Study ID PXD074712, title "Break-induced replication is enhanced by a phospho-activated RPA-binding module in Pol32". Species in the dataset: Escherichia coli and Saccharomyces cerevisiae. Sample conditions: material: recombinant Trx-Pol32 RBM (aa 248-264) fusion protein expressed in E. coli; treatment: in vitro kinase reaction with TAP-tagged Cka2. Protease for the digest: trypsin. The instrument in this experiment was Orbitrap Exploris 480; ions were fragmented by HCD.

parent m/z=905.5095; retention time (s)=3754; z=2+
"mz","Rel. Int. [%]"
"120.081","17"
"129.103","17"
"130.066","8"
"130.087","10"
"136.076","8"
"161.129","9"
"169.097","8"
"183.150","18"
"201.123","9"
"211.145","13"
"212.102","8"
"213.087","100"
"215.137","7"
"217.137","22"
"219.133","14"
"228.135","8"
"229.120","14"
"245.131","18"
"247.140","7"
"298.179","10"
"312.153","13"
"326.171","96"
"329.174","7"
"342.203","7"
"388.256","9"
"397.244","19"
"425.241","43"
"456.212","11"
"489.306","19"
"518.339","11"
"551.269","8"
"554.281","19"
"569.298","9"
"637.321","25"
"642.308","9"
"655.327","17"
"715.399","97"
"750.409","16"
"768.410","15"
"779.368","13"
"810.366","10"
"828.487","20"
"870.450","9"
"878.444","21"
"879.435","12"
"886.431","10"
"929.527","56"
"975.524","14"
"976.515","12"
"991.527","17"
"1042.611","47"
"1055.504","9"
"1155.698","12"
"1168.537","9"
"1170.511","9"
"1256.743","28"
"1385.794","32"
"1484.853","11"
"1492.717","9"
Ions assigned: 388.26: y(3); 489.31: y(4); 715.40: y(6); 828.49: y(7); 929.53: y(8); 1042.61: y(9); 1155.70: y(10); 1256.74: y(11); 1385.79: y(12); 1484.85: y(13); 213.09: b(2); 326.17: b(3); 425.24: b(4); 554.28: b(5); 655.33: b(6); 768.41: b(7); 129.10: y(1)-H2O; 130.09: y(1)-NH3; 637.32: b(6)-H2O; 750.41: b(7)-H2O; 298.18: a(3); 397.24: a(4); 183.15: internal-LP-CO; 201.12: internal-DI-CO; 211.15: internal-LP; 215.14: internal-TL; 229.12: internal-DI; 342.20: internal-IVE; 456.21: internal-PETQ
Candidate: PDIVETLITLPETQLK [secure]
Formula: C82H140N18O27 | Calculated mass: 1809.0135 Da | Precursor mass error: -5.0 ppm | Matched intensity: 70% | Bonds covered: 11 of 15 | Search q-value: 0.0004 | Measured neutral mass: 1809.004 Da | Termini: one end was not made by the enzyme